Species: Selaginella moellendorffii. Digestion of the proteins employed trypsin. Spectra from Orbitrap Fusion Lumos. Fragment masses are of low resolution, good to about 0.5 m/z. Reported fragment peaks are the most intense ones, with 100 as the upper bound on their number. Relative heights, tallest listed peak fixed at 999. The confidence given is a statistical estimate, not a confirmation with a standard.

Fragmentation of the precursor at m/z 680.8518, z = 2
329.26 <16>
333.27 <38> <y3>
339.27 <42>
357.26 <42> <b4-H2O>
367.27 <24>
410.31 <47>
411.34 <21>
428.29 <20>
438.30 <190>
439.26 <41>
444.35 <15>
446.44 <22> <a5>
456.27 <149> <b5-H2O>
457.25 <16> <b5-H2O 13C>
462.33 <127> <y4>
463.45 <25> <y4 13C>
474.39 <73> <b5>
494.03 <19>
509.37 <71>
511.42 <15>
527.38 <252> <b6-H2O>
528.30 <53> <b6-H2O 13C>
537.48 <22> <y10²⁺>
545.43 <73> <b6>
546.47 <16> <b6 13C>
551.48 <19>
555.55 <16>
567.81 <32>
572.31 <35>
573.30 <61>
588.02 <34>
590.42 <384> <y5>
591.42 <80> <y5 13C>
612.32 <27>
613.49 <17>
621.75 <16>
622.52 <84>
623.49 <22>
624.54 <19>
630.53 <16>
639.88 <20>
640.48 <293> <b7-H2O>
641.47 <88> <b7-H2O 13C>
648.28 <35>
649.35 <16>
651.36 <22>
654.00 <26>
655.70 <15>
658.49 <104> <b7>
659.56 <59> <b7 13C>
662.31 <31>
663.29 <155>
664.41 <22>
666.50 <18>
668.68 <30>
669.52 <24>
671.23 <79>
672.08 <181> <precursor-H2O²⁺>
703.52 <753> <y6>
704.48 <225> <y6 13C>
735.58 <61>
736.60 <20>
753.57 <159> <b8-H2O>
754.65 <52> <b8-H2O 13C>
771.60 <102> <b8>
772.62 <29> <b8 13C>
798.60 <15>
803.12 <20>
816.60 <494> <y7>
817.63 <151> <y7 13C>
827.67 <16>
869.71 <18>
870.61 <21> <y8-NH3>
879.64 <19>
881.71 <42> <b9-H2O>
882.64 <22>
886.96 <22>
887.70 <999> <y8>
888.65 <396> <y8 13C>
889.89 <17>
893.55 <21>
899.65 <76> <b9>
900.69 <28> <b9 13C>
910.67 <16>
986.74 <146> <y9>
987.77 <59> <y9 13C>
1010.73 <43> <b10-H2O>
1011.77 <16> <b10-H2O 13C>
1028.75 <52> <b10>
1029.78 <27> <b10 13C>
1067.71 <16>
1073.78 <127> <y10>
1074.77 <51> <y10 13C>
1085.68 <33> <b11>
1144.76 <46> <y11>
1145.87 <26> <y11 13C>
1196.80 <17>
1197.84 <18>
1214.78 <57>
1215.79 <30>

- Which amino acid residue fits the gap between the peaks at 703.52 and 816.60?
  The gap comes to 113.08. The residue that fits is leucine or isoleucine (L/I), residue mass 113.08.

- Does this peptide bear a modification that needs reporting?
  No.

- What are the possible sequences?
  ESASVAILQEGEK (0.99)

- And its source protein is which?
  Uncharacterized protein (SELMODRAFT_446268, D8SPZ7), residues 1400 to 1412 (other genes whose proteins hold it: 1).